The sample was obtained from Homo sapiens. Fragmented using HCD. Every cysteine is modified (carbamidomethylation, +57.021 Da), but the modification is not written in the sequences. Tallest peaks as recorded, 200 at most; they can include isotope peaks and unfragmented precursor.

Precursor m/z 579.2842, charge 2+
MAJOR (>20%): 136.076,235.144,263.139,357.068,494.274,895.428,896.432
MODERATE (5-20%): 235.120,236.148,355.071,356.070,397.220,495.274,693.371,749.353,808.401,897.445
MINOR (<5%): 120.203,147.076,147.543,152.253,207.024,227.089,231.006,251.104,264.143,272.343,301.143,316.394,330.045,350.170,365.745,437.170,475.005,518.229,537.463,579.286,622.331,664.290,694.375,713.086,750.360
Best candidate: VYSDAQPHIQ
P(correct): 99%
Intensity explained: 81% | Bonds covered: 7 of 9 | Observed mass: 1156.554 Da
Peak identities: a2 235.144, y8 895.428, y4 494.274, imm Y 136.076, y8 isotope 896.432, b2 263.139, y4 isotope 495.274, int PH 235.120, y6 693.371, y7 808.401, a2 isotope 236.148, y3 397.220, p++ 579.286, int YS 251.104, y6 isotope 694.375, b3 350.170, y5 622.331, b5-H2O 518.229, b6 664.290, b2 isotope 264.143, int YSDA 437.170, y1 147.076